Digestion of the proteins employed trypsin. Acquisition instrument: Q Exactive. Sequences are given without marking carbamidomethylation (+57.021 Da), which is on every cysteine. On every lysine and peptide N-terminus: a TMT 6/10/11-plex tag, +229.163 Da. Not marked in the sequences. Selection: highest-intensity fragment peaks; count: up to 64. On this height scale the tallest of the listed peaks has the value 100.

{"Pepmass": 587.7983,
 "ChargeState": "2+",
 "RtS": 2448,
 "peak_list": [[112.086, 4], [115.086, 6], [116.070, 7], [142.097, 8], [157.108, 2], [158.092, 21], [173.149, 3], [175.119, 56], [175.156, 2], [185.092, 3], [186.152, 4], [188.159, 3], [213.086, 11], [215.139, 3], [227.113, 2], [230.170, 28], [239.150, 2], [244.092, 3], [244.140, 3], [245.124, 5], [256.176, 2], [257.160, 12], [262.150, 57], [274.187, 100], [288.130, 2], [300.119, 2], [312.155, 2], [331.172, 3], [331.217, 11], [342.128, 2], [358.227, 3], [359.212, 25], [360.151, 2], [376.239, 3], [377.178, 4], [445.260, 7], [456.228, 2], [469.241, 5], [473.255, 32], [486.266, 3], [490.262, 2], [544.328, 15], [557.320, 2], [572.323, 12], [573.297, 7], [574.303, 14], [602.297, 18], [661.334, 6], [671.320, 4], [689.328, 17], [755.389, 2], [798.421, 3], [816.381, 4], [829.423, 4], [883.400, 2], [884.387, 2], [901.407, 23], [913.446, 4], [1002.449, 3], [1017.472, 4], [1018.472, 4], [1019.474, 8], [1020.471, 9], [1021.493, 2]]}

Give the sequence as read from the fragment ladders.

The 2+ precursor ion, m/z 587.7983, has neutral mass 1173.582 Da.

y-ion ladder, read starting at the C-terminus, from H2O plus a proton (19.018):
y1 175.119: +156.101 = R
y2 274.187: +99.068 = V
y4 486.266: +212.079 = perhaps D + P (order unknown)
y5 573.297: +87.031 = S
y7 816.381: +243.084 = perhaps D + Q, or E + N, or G + W (order unknown)
Going from the last y ion to the whole peptide (MH+): 358.21 = E with the terminal +229.16

b-ion series, N-terminus onward, starting at 1.007 (a proton):
b1 359.212: +358.205 = E with the terminal +229.16
b2 473.255: +114.043 = N
b3 602.297: +129.042 = E
b4 689.328: +87.031 = S
b6 901.407: +212.079 = perhaps D + P (order unknown)
The last b ion falls 255.17 short of MH+ minus water, which corresponds to perhaps R + V (order unknown)

Putting the steps together: ENES[gap 212.079]VR. This is not a full sequence.

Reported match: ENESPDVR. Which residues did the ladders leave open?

PD accounts for the 212.079 gap (calc. 212.080).
Total: 1173.583 Da calculated, 1173.582 Da from the precursor.

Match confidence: 0.99
Labelled peaks:
274.187,y2
175.119,y1
473.255,b2
230.170,whole tag
359.212,b1
901.407,b6
158.092,y1-NH3
602.297,b3
689.328,b4
574.303,a3
257.160,y2-NH3
213.086,int PD
331.217,a1
445.260,a2
573.297,y5
661.334,a4
469.241,y4-NH3
112.086,R-NH3 immonium
671.320,b4-H2O
816.381,y7
244.092,int NE
486.266,y4
185.092,int SP
456.228,b2-NH3
312.155,int PDV
300.119,int SPD
157.108,y1-H2O
256.176,y2-H2O
883.400,b6-H2O
884.387,b6-NH3